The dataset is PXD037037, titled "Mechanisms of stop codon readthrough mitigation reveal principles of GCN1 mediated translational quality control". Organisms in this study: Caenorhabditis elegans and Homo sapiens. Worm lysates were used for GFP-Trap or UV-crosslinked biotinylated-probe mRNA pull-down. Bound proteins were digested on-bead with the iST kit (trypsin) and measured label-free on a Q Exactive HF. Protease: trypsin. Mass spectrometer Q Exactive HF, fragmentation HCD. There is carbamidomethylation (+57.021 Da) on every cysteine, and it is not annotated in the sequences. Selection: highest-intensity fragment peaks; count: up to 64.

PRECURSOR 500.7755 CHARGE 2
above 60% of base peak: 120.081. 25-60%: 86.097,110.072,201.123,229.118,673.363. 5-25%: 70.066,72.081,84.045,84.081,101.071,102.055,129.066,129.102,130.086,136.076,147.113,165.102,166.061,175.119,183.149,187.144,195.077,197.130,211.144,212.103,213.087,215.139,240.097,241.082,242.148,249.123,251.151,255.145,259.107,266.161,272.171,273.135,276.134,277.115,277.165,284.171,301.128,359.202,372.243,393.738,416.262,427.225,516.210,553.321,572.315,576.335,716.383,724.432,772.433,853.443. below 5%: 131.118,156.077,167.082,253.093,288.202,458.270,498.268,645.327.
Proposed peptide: DLVTNVSPR
Confidence: 95%
Mods: none; Formula: C42H73N13O15; Theoretical neutral mass: 999.5349 Da; Explained intensity: 30%; Backbone bonds with an ion: 7 of 8; Order taken from the database: D1-L2
Matched peaks: 70.066: imm P | 72.081: imm V | 86.097: imm L/I | 175.119: y1 | 201.123: a2 | 229.118: b2 | 255.145: y2-NH3 | 272.171: y2 | 359.202: y3 | 458.270: y4 | 572.315: y5 | 673.363: y6 | 772.433: y7
Apparently also in the isolation window: QEFEIHYHQIR/3 at m/z 500.59, with 288.202: y2 | 416.262: y3 | 553.321: y4 | 716.383: y5 | 853.443: y6